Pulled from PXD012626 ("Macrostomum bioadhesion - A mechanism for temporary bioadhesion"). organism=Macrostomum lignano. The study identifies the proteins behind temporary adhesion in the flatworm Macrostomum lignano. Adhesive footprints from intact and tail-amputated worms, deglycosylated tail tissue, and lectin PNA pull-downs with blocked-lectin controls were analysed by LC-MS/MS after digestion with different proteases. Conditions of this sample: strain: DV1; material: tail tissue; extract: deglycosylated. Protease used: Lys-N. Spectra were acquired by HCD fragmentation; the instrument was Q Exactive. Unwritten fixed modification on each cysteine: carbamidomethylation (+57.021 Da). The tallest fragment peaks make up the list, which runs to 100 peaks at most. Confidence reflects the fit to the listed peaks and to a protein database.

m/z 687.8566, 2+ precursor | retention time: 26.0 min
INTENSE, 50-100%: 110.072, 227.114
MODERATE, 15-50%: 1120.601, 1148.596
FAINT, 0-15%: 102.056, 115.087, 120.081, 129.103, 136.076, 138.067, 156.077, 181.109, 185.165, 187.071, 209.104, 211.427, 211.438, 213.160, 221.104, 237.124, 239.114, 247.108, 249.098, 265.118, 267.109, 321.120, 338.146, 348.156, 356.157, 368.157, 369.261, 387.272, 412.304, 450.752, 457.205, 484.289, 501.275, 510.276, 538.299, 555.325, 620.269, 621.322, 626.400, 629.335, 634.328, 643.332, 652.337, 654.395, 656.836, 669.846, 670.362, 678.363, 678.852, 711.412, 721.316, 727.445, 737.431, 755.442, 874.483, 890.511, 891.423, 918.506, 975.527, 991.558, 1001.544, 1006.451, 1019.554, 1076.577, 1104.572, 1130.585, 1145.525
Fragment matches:
y2 +HA 227.11
y3 +E 356.16
y4 +T 457.21
y5 +Y 620.27
y6 +T 721.32
y8 +AV 891.42
y9 +D 1006.45
b2 +VI 213.16
b3 +R 369.26
b4 +D 484.29
b5 +A 555.33
b6 +V 654.40
b7 +T 755.44
b8 +Y 918.51
b9 +T 1019.55
b9(2+) 510.28
b10 +E 1148.60
b11(2+) +H 643.33
y2-H2O 209.10
y3-H2O 338.15
y10-NH3 1145.53
b5-NH3 538.30
b7-H2O 737.43
b8-H2O(2+) 450.75
b9-H2O 1001.54
b9-H2O(2+) 501.28
b10-H2O 1130.59
b11-H2O(2+) 634.33
a2 185.17
a6 626.40
a7 727.45
a8 890.51
a9 991.56
a10 1120.60
p-H2O(2+) 678.85
internal DA 187.07
internal TY-CO 237.12
internal EH-CO 239.11
internal TY-H2O 247.11
internal EH-H2O 249.10
internal TY 265.12
internal EH 267.11
internal TEH 368.16
imm(E) 102.06
imm(H) 110.07
imm(Y) 136.08
Top candidate: VIRDAVTYTEHA
Confidence: near certain
Formula: C60H95N17O20 | Theoretical neutral mass: 1373.6939 Da | Intensity explained: 87% | Bond coverage: 10 of 11 | Observed mass: 1373.699 Da | Termini: one end was not made by the enzyme